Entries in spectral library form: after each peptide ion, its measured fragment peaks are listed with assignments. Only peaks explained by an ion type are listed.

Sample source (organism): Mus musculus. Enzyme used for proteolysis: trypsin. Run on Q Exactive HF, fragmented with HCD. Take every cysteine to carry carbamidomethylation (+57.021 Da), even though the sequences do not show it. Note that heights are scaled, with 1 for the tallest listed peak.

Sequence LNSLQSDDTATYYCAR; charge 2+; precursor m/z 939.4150
  (136.076, 0.04) = immonium Y
  (175.119, 0.14) = y1
  (199.071, 0.04) = DT-H2O internal
  (217.082, 0.15) = DT internal
  (246.156, 0.10) = y2
  (270.109, 0.09) = DTA-H2O internal
  (288.120, 0.07) = DTA internal
  (298.141, 0.05) = b3-NH3
  (336.156, 0.14) = ATY internal
  (389.163, 0.09) = y3-NH3
  (403.146, 0.05) = DDTA internal
  (406.187, 0.35) = y3
  (552.227, 0.05) = y4-NH3
  (569.250, 0.63) = y4
  (732.314, 0.44) = y5
  (833.362, 0.70) = y6
  (904.398, 0.59) = y7
  (974.436, 0.08) = b9
  (987.435, 0.06) = y8-H2O
  (1005.446, 0.63) = y8
  (1102.463, 0.12) = y9-H2O
  (1120.473, 1.00) = y9
  (1292.561, 0.47) = b12-NH3
Confidence in the match: 0.90